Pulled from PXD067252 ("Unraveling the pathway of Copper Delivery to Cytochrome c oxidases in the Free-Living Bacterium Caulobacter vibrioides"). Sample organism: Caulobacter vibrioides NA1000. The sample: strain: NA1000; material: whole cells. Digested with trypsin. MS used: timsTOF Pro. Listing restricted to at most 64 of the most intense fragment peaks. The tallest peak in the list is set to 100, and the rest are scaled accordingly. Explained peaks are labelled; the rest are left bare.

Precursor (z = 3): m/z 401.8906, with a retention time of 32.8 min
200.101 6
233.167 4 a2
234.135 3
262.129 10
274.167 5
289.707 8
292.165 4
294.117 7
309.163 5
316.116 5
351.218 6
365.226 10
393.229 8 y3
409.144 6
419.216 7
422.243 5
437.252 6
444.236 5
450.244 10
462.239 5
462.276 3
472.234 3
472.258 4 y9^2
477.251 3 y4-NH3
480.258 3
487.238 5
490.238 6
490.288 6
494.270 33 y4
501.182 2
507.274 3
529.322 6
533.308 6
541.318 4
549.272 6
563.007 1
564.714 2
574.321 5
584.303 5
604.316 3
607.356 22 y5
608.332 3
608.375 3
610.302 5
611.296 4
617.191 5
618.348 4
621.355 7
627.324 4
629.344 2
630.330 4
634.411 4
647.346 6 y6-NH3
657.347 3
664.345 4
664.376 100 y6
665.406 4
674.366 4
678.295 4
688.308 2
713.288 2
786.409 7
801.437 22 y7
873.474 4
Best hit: FIAAHGLTAFR
Match confidence: near certain
Competing matches: none close
PTMs: none
Calculated monoisotopic mass: 1202.6560 Da
Precursor error: -5.0 ppm
Matched intensity: 44%
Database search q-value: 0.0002
Protein match: 2-hydroxychromene-2-carboxylate isomerase (CCNA_00680, A0A0H3C7J7)
Residues: 84-94
Species: Caulobacter vibrioides
Order not fixed by the main ion series: F1-I2, A9-R11